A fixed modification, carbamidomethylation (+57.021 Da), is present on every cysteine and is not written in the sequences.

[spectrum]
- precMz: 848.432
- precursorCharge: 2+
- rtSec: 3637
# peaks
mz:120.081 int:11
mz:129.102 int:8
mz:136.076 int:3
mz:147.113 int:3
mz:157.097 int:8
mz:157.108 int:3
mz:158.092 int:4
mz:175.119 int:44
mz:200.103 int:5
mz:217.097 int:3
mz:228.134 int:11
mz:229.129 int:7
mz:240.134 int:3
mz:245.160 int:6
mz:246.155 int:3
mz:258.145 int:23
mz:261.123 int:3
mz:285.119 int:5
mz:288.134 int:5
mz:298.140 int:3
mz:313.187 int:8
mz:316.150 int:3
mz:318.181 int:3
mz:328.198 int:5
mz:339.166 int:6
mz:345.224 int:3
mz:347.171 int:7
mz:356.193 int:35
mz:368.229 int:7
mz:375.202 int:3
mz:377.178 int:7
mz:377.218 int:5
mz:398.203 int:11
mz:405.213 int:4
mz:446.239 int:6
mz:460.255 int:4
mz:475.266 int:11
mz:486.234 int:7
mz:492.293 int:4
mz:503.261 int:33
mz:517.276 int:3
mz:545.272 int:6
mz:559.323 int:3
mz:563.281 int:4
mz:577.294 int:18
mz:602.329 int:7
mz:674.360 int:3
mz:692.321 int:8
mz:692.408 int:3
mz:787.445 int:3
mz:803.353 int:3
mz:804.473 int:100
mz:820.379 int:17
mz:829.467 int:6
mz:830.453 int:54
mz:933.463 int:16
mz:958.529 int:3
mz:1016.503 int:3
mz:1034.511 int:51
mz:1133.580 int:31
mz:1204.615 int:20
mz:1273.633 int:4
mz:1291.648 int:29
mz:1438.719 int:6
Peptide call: SGLFSAVTLQDTVSDR
Posterior probability: 0.99
Theoretical neutral mass: 1694.8475 Da | Intensity explained: 45% | Cleavages seen: 11 of 15 | Precursor neutral mass: 1694.849 Da
Ions assigned: y9+ 1034.511; y1+ 175.119; y10+ 1133.580; y12+ 1291.648; b3+ 258.145; y11+ 1204.615; y5+ 577.294; y7+ 820.379; y8+ 933.463; imm. F 120.081; y6+ 692.321; y3+ 377.178; y13+ 1438.719; b6-H2O+ 545.272; a4+ 377.218; b4+ 405.213; b6+ 563.281; y12-H2O+ 1273.633; y1-NH3+ 158.092; b3-H2O+ 240.134; y9-H2O+ 1016.503; y7-NH3+ 803.353; int DTV 316.150; y1-H2O+ 157.108; int GLF 318.181; int DTV-H2O 298.140

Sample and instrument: The origin of the sample is Homo sapiens. Recorded for this sample: clinical group: histologically normal; time: adult; material: CD4+ T cells; extract: basic reversed-phase peptide fractionation; method: basic reversed-phase fractionation, LTQ Orbitrap Elite; fraction: 19. Fragmentation: HCD.